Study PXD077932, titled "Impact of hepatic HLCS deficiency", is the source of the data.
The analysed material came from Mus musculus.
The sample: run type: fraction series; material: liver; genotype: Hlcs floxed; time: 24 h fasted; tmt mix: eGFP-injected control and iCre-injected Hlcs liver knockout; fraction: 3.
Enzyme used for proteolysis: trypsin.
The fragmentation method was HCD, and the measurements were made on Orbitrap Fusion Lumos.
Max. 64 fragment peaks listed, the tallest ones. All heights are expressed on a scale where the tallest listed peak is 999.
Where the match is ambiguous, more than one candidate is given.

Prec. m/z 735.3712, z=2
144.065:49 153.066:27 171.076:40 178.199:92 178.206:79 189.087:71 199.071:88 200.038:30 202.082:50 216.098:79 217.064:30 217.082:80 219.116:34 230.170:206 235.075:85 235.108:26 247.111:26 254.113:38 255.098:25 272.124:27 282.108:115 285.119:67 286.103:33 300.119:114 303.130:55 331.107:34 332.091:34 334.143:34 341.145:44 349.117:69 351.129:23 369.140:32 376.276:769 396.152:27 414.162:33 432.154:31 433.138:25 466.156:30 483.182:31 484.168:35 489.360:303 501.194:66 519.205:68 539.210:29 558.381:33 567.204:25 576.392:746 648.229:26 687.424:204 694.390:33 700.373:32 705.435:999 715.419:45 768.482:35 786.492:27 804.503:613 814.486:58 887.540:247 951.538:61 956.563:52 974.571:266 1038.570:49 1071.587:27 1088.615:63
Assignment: DTTNSM(ox)VESIK(tmt)
Confidence in the match: 99%
Modified residues: oxidation on M6 and a TMT 6/10/11-plex tag on K11; Chemical formula: C57[13C]4H105N14[15N]O24S; Monoisotopic mass: 1468.7282 Da; Precursor error: -0.3 ppm; Share of listed intensity explained: 82%; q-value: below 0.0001; Protein: Oxysterol-binding protein-related protein 9 (Osbpl9, A2A8Z1); Taxon: Mus musculus; Order not fixed by the main ion series: D1-T2, T3-N4
Peak annotations: 705.435 (y4), 376.276 (y1), 576.392 (y3), 804.503 (y5), 489.360 (y2), 974.571 (y7-CH4SO), 887.540 (y6-CH4SO), 230.170 (whole tag), 687.424 (y4-H2O), 300.119 (b3-H2O), 199.071 (b2-H2O), 235.075 (internal SM(ox)), 217.082 (b2), 216.098 (internal TN), 189.087 (a2), 349.117 (internal NSM(ox)), 519.205 (b5), 285.119 (internal TNS-H2O), 501.194 (b5-H2O), 1088.615 (y8-CH4SO), 951.538 (y6), 303.130 (internal TNS), 202.082 (internal NS), 1038.570 (y7), 331.107 (internal NSM(ox)-H2O), 219.116 (internal M(ox)V-CO), 334.143 (internal SM(ox)V), 414.162 (b4-H2O), 558.381 (y3-H2O), 217.064 (internal SM(ox)-H2O), 786.492 (y5-H2O), 648.229 (b6-H2O), 247.111 (internal M(ox)V)